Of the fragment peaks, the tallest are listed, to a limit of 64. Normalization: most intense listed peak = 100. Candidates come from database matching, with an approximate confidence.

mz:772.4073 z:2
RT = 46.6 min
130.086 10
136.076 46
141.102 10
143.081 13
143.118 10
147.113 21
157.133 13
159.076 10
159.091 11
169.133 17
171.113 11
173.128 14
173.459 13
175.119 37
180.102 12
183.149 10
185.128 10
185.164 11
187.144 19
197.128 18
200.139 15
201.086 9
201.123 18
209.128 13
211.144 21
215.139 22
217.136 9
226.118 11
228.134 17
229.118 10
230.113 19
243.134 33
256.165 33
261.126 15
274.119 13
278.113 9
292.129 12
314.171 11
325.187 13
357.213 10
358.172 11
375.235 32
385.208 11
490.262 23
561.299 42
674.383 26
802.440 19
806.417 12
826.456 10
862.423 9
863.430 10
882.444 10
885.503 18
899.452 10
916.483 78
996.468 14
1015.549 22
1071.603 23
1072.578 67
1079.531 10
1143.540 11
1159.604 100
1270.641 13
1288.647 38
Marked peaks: 175.119 y1 | 375.235 y3 | 490.262 y4 | 561.299 y5 | 674.383 y6 | 802.440 y7 | 916.483 y8 | 1015.549 y9 | 1072.578 y10 | 1159.604 y11 | 1288.647 y12 | 143.081 b2 | 256.165 b3 | 385.208 b4 | 899.452 y8-NH3 | 357.213 a4 | 157.133 internal AL-CO | 173.128 internal TV-CO | 185.128 internal AL | 201.123 internal TV | 215.139 internal LE-CO | 243.134 internal LE | 314.171 internal ALE | 358.172 internal SGVN
Putative peptide: AALESGVNQLADTVR (prob. 99%)
Molecular formula: C64H110N20O24 | Calculated mass: 1542.8002 Da | Mass error: -0.1 ppm | Bond coverage: 12 of 14 | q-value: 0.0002 | Neutral mass: 1542.800 Da | Residues the ladder does not order: T13-V14

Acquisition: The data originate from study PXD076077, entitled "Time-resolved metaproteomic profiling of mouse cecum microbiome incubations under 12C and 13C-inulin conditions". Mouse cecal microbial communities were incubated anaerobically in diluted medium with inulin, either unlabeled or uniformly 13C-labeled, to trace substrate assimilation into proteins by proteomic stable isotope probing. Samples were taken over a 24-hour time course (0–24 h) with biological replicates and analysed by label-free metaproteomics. Proteins were proteolysed with trypsin. Measured on Orbitrap Fusion (HCD).